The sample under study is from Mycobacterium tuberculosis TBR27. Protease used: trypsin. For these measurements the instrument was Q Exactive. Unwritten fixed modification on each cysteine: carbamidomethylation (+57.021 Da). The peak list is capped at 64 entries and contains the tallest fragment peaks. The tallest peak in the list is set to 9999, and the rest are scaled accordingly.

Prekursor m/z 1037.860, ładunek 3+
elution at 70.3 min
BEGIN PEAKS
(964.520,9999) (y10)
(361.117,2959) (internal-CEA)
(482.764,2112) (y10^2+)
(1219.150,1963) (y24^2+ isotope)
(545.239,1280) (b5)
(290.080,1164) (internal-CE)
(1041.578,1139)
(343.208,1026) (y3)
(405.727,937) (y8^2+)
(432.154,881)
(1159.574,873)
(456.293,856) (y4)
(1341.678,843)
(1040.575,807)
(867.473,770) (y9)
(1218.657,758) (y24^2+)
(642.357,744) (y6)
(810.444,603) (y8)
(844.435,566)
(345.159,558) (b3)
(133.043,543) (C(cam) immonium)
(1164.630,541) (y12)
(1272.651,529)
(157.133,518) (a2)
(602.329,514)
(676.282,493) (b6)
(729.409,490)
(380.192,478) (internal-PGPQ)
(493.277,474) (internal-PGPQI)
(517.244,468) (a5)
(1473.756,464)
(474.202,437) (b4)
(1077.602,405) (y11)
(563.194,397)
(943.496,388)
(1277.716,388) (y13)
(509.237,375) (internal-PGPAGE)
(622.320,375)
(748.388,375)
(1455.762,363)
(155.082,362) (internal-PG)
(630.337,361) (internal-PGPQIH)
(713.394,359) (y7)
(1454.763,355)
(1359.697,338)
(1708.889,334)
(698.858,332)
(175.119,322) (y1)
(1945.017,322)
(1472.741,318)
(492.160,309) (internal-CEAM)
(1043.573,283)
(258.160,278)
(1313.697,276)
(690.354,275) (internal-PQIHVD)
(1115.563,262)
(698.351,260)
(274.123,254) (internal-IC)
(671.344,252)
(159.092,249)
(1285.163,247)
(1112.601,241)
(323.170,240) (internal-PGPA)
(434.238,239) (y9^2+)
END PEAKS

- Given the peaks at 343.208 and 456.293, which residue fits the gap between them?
  The gap comes to 113.085. The residue that fits is leucine or isoleucine (L/I), residue mass 113.084.

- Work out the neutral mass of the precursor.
  3110.558 Da = 3 × (m/z − 1.00728).

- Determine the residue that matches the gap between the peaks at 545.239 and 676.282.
  Taking the difference yields 131.043, in agreement with methionine (M), residue mass 131.040.

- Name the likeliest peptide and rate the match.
  AICEAMPGPQIHVDVTDLSIPGPAGEIPAR (0.99)

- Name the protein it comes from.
  Carboxylic ester hydrolase LipN (lipN, P95125), residues 95 to 124.

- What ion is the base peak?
  The m/z 964.520 peak is y10, meaning the last 10 residues (PGPAGEIPAR), charge 1+.